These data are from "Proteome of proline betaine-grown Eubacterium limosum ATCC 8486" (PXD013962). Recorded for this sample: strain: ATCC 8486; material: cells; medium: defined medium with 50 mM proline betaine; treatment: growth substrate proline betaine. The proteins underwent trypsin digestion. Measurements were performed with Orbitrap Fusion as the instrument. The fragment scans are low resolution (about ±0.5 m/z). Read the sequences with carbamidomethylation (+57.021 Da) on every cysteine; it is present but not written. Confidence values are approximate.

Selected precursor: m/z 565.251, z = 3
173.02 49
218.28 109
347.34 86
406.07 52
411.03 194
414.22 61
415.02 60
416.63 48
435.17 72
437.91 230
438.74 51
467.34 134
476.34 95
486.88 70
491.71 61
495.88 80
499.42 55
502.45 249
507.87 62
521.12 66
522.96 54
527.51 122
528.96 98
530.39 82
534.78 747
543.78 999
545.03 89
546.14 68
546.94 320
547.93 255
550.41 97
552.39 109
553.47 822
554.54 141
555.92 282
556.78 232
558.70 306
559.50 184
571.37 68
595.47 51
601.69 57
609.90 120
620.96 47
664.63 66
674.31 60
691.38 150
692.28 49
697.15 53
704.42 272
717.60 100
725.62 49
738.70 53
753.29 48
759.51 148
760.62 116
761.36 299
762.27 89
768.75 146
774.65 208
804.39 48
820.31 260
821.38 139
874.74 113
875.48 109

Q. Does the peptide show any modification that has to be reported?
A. No, there is none to report.

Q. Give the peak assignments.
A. y2 +AK (218.28) | y3 +E (347.34) | y6 +QSE (691.38) | y7 +E (820.31) | y7^2 (411.03) | y8^2 +I (467.34) | y9^2 +G (495.88) | y10^2 +L (552.39) | y14^2 (768.75) | b7 (704.42) | b8 +G (761.36) | b9^2 +I (437.91) | b10^2 +E (502.45) | b15^2 (774.65) | y4 or b5 (476.34) | y11^2 or b12^2 (609.90) | y6 13C (692.28) | b8 13C (762.27) | y7 13C (821.38)

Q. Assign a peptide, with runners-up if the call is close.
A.
* SASDDDLGIEQSEEAK - 0.99

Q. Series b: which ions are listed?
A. b7, b8, b9, b10 and b15.

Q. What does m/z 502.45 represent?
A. The peak at m/z 502.45 is assigned to b10^2, which represents the first 10 residues (SASDDDLGIE), charge 2+.